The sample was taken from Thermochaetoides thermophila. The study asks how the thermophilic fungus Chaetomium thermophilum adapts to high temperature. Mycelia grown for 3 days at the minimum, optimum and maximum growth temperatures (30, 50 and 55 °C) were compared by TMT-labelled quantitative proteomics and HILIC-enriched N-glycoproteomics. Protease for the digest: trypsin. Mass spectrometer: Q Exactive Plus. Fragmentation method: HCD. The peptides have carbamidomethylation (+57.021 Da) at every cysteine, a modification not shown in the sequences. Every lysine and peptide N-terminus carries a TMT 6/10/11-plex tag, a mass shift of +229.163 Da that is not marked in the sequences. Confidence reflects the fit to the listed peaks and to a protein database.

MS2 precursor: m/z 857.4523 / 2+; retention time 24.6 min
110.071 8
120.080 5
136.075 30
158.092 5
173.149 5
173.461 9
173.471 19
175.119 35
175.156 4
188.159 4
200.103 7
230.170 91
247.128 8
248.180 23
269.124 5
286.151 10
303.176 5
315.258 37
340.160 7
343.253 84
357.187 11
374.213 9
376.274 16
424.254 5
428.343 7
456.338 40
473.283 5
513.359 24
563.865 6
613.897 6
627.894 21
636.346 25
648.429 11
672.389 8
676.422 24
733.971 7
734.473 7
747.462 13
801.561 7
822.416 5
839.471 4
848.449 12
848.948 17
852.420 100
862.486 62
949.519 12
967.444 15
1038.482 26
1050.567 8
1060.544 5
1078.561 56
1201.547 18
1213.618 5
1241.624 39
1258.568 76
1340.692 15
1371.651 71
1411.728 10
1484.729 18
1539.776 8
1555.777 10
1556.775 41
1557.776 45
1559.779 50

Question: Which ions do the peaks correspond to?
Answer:
y1 +R: 175.12
y2 +Q: 303.18
y3 +A: 374.21
y4 +V: 473.28
y5 +Y: 636.35
y7 +SE: 852.42
y8 +D: 967.44
y9 +A: 1038.48
y10 +Y: 1201.55
y11 +G: 1258.57
y12 +L: 1371.65
b1 +L: 343.25
b2 +L: 456.34
b3 +G: 513.36
b4 +Y: 676.42
b5 +A: 747.46
b6 +D: 862.49
b7 +S: 949.52
b8 +E: 1078.56
b9 +Y: 1241.62
b10 +V: 1340.69
b11 +A: 1411.73
b12 +Q: 1539.78
y1-NH3: 158.09
y2-NH3: 286.15
y3-NH3: 357.19
b8-H2O: 1060.54
a1: 315.26
a2: 428.34
a4: 648.43
a8: 1050.57
precursor-H2O 2+: 848.45
precursor-NH3 2+: 848.95
internal AQ: 200.10
immonium Y: 136.08
tag ion: 230.17

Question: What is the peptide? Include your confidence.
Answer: LLGYADSEYVAQR
Confidence in the match: 0.99
Alternative assignments: n/a

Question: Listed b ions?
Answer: b1, b2, b3, b4, b5, b6, b7, b8, b9, b10, b11 and b12.

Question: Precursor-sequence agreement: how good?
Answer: The computed m/z is 857.4541; the error is therefore -2.1 ppm.

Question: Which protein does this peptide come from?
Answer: Glutamate 5-kinase-like protein (CTHT_0022420, G0S436, Chaetomium thermophilum), residues 444 to 456.

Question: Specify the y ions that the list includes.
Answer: y1, y2, y3, y4, y5, y7, y8, y9, y10, y11 and y12.